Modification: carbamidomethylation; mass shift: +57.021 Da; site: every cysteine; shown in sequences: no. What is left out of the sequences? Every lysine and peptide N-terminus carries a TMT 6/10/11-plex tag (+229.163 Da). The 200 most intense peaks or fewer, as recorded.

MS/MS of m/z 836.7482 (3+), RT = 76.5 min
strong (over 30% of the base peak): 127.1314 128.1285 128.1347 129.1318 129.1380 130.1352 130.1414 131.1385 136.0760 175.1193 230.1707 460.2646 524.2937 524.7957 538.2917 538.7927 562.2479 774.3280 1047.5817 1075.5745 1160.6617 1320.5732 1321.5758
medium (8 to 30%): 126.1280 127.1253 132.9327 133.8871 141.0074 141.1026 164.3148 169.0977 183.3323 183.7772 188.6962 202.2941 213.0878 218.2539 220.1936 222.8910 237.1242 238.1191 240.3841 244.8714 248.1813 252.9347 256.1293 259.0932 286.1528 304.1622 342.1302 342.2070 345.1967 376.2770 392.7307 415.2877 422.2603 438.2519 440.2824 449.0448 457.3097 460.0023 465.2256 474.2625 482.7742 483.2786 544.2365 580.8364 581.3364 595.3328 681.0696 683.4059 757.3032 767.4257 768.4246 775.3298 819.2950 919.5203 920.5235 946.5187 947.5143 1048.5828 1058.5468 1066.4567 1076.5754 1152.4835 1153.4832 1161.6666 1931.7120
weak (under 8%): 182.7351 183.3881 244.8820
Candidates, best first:
1. ARPETYQIPASYQPDEEER, very high, 99%
Modifications: only the fixed ones; Calculated mass: 2507.2131 Da; Precursor mass error: +3.8 ppm; Share of listed intensity explained: 70%; Bond coverage: 11 of 18; Protein match: RanBP-type and C3HC4-type zinc finger-containing protein 1 (Rbck1, Q9WUB0); Protein's organism: Mus musculus
Matched peaks: 126.1280 = reporter ion, 127.1253 = reporter ion, 127.1314 = reporter ion, 128.1285 = reporter ion, 128.1347 = reporter ion, 129.1318 = reporter ion, 129.1380 = reporter ion, 130.1352 = reporter ion, 130.1414 = reporter ion, 131.1385 = reporter ion, 136.0760 = immonium Y, 141.1026 = internal PA-CO, 169.0977 = internal PA, 175.1193 = y1, 213.0878 = internal PD, 230.1707 = whole tag, 238.1191 = internal PAS-H2O, 256.1293 = internal PAS, 259.0932 = internal EE, 286.1528 = y2-H2O, 304.1622 = y2, 342.1302 = internal PDE, 342.2070 = b4(2+), 392.7307 = b5(2+), 440.2824 = b2-NH3, 457.3097 = b2, 474.2625 = b6(2+), 538.2917 = b7(2+), 538.7927 = b7(2+) 13C, 544.2365 = y4-H2O, 562.2479 = y4, 683.4059 = b4, 757.3032 = y6-NH3, 767.4257 = b5-NH3, 768.4246 = b5-NH3 13C, 774.3280 = y6, 775.3298 = y6 13C, 919.5203 = a6, 920.5235 = a6 13C, 947.5143 = b6, 1047.5817 = a7, 1048.5828 = a7 13C, 1058.5468 = b7-NH3, 1075.5745 = b7, 1076.5754 = b7 13C, 1152.4835 = y9, 1153.4832 = y9 13C, 1320.5732 = y11, 1321.5758 = y11 13C

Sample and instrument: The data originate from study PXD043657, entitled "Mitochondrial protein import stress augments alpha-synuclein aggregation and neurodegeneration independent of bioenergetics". Sampled organism(s): Mus musculus. Experimental condition: material: spinal cord, Triton X-100 insoluble fraction; extract: 0.5% Triton X-100 insoluble fraction. Digestion of the proteins employed trypsin. Source instrument: Orbitrap Fusion Lumos.